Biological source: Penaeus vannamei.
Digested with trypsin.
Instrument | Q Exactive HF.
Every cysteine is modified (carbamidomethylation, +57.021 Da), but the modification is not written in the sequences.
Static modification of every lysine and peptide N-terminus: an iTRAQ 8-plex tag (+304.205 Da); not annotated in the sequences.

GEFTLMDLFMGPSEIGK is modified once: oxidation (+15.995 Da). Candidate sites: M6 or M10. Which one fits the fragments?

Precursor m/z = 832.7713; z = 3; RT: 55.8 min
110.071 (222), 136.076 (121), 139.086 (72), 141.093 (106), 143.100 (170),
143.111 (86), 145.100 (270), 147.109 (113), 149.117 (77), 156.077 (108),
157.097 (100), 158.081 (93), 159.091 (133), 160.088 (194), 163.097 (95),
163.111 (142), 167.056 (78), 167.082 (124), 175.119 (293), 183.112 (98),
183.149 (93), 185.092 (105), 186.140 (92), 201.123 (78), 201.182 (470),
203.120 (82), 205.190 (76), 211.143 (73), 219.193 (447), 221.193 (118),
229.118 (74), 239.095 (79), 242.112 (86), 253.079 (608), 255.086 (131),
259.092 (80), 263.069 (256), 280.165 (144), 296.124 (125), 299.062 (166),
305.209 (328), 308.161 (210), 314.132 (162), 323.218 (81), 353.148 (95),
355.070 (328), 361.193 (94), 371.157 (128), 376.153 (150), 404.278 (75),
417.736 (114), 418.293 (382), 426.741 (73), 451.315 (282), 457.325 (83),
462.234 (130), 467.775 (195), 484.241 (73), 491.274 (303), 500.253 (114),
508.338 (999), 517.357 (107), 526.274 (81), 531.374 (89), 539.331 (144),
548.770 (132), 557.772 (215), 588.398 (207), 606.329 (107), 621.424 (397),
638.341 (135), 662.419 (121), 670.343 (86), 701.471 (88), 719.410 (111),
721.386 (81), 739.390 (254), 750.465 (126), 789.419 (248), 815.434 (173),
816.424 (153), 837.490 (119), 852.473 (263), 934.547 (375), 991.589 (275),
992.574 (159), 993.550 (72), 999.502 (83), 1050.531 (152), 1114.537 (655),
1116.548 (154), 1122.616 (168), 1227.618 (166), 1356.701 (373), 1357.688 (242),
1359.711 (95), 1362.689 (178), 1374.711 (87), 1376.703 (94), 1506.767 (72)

The modification is located at M6, i.e. GEFTLM[Oxidation]DLFMGPSEIGK. A fit to b7+ at 1114.537, y8+ at 1122.616 and b8+ at 1227.618 is obtained with M6 and not with M10.

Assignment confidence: 0.99
Fragment assignments: 242.112 GPS internal | 296.124 PSE-H2O internal | 305.209 whole tag | 314.132 PSE internal | 371.157 GPSE internal | 376.153 LM[Oxidation]D internal | 451.315 y1+ | 467.775 y6++ | 484.241 PSEIG internal | 491.274 b2+ | 508.338 y2+ | 621.424 y3+ | 638.341 b3+ | 721.386 b4-H2O+ | 739.390 b4+ | 750.465 y4+ | 837.490 y5+ | 852.473 b5+ | 934.547 y6+ | 999.502 b6+ | 1050.531 b7-CH4SO+ | 1114.537 b7+ | 1122.616 y8+ | 1227.618 b8+